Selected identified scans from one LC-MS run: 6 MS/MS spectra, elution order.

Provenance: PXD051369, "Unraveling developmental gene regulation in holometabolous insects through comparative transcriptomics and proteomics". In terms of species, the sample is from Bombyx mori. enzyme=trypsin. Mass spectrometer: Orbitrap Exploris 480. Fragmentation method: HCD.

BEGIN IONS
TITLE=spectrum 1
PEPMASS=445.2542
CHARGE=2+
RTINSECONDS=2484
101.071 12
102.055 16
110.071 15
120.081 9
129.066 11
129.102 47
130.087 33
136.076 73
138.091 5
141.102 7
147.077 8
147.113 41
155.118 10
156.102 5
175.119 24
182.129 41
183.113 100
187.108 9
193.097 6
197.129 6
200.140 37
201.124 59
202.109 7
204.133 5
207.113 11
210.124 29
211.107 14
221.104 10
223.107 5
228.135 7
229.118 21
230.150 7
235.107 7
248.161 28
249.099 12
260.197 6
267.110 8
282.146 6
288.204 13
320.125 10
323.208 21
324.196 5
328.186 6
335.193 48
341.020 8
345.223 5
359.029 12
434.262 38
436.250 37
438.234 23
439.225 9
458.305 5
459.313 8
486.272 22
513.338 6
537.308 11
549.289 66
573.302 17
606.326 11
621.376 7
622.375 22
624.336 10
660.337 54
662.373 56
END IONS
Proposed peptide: QVIDVSTK
Assignment confidence: 0.99
Calculated mass: 888.4916 Da
Mass error: +2.5 ppm
Share of listed intensity explained: 52%
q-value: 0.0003
Interpreted peaks: a1 = 101.071, y1-H2O = 129.102, y1-NH3 = 130.087, y1 = 147.113, int(VS) = 187.108, a2 = 200.140, int(ID-CO) = 201.124, b2-H2O = 210.124, b2-NH3 = 211.107, b2 = 228.135, int(ID) = 229.118, y2-H2O = 230.150, y2 = 248.161, b3-H2O = 323.208, b3-NH3 = 324.196, int(VID) = 328.186, y3 = 335.193, y4 = 434.262, precursor-H2O++ = 436.250, b4-H2O = 438.234, b4-NH3 = 439.225, b5-H2O = 537.308, y5 = 549.289, b6-H2O = 624.336, y6 = 662.373

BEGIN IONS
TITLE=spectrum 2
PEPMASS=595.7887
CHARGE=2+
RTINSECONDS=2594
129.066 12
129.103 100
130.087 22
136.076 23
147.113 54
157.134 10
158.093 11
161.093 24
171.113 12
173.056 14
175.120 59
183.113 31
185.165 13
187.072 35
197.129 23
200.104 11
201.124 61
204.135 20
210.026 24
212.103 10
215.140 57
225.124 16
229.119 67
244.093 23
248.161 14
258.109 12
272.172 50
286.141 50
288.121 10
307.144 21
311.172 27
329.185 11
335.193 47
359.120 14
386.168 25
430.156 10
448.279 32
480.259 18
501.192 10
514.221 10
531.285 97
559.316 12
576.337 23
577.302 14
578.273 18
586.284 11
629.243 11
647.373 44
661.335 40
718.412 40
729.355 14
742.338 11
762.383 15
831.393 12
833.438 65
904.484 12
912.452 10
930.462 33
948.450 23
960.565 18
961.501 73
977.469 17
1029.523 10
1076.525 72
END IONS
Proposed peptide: ELGETPSAVC[Carbamidomethyl]K
Assignment confidence: 0.90
Calculated mass: 1189.5649 Da
Mass error: -1.7 ppm
Share of listed intensity explained: 19%
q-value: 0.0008
Interpreted peaks: y1-H2O = 129.103, y1-NH3 = 130.087, y1 = 147.113, a2 = 215.140, b2-H2O = 225.124, y2 = 307.144, y6 = 661.335, y7 = 762.383, y9 = 948.450
Looks chimeric with: IDGADAAQISTK [z=2] - b2 = 229.119, y2 = 248.161, b3 = 286.141, y3 = 335.193, y4 = 448.279, y5 = 576.337, y6 = 647.373, y7 = 718.412, b8 = 742.338, y8 = 833.438, y10 = 961.501, y11 = 1076.525

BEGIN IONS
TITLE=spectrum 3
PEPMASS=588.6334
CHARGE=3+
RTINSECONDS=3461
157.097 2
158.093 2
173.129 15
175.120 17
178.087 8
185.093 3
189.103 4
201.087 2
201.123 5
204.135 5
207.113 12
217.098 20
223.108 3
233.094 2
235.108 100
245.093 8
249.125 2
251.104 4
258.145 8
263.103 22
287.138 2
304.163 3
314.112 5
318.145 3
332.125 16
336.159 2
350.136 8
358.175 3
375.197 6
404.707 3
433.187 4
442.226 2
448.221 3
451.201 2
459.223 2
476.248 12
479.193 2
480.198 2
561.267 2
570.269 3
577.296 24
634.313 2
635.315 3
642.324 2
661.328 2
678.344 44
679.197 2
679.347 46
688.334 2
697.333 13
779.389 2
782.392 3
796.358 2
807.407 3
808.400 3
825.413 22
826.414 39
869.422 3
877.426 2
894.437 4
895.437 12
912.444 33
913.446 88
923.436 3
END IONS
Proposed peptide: SLGIPSEGVKDQYADGK
Assignment confidence: 0.90
Calculated mass: 1762.8737 Da
Mass error: +2.6 ppm
Share of listed intensity explained: 7%
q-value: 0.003
Interpreted peaks: a2 = 173.129, b2 = 201.123, y2 = 204.135, b3 = 258.145, y13-H2O++ = 688.334, y13++ = 697.333, y15++ = 782.392

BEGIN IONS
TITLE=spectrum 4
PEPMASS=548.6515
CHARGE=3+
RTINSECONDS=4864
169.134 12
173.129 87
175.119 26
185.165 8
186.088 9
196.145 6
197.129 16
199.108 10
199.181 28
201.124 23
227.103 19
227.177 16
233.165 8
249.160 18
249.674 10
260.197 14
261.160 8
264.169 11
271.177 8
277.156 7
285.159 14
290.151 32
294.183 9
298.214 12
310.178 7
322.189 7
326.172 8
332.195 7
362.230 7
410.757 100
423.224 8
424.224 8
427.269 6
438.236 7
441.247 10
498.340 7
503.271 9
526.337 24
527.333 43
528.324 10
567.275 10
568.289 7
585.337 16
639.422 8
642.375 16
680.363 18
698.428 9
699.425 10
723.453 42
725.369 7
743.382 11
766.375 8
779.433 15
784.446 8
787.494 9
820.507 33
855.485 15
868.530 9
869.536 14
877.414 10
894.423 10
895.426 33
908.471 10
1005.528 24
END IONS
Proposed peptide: IKGQVIPEVLEQYK
Assignment confidence: 0.90
Calculated mass: 1642.9294 Da
Mass error: +2.0 ppm
Share of listed intensity explained: 14%
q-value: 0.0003
Interpreted peaks: y2 = 310.178, b4 = 427.269, y3 = 438.236, a5 = 498.340, y8++ = 503.271, b5 = 526.337, y4 = 567.275, b6 = 639.422, y5 = 680.363, y6 = 779.433, y7 = 908.471, y8 = 1005.528

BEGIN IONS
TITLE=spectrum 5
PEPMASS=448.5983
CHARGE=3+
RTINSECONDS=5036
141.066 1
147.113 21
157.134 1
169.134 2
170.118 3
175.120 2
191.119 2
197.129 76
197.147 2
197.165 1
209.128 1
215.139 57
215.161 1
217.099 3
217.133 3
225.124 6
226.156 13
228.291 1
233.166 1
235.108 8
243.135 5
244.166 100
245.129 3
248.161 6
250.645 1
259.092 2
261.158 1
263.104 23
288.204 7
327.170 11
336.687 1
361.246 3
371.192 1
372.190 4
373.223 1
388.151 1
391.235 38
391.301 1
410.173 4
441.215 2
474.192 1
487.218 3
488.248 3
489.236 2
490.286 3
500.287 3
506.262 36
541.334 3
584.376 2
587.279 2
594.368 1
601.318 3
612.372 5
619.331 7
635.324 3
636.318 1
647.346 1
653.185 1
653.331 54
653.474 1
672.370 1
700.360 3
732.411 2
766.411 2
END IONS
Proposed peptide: KLLGEALEELTK
Assignment confidence: 0.90
Calculated mass: 1342.7708 Da
Mass error: +1.7 ppm
Share of listed intensity explained: 10%
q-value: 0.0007
Interpreted peaks: y1 = 147.113, b3-H2O++ = 169.134, y2 = 248.161, y3 = 361.246, y4 = 490.286, b5 = 541.334, a6 = 584.376, b6-H2O = 594.368, y5-H2O = 601.318, b6 = 612.372, y5 = 619.331, y6 = 732.411
Looks chimeric with: EIFDFPK [z=2] - b2 = 243.135, y2 = 244.166, y3 = 391.235, y4 = 506.262, y5 = 653.331, y6 = 766.411

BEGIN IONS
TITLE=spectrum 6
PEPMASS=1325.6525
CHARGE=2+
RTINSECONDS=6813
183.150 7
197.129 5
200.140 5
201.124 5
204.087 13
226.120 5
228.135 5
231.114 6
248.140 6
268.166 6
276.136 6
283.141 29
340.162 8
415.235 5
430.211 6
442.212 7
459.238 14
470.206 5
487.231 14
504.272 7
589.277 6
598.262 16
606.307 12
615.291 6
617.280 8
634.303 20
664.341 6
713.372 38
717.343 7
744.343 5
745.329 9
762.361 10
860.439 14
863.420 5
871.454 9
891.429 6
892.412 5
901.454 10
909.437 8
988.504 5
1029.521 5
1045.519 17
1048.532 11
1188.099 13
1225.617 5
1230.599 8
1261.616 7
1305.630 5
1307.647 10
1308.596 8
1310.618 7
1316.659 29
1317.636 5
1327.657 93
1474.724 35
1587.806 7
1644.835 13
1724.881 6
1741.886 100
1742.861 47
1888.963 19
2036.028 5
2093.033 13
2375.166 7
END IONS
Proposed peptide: QFPGQGFFPGLFPGQGQFPGQQQR
Assignment confidence: 0.99
Calculated mass: 2649.2877 Da
Mass error: +1.0 ppm
Share of listed intensity explained: 74%
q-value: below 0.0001
Interpreted peaks: a2 = 248.140, int(PGL) = 268.166, b2 = 276.136, int(PGQ) = 283.141, int(PGQG) = 340.162, int(FPGL) = 415.235, b4 = 430.211, int(PGQGF) = 487.231, b6-NH3 = 598.262, b6 = 615.291, int(PGQGFF) = 634.303, y12++ = 664.341, y6 = 713.372, b7-H2O = 744.343, b7-NH3 = 745.329, b7 = 762.361, y7 = 860.439, y16++ = 871.454, b8-H2O = 891.429, b8-NH3 = 892.412, b8 = 909.437, y8 = 988.504, y9 = 1045.519, y22++ = 1188.099, y11 = 1230.599, y23++ = 1261.616, b12-H2O = 1305.630, y12-NH3 = 1310.618, precursor-H2O++ = 1316.659, y12 = 1327.657, y13 = 1474.724, y14 = 1587.806, y15 = 1644.835, y16-NH3 = 1724.881, y16 = 1741.886, y17 = 1888.963, y18 = 2036.028, y19 = 2093.033, y22 = 2375.166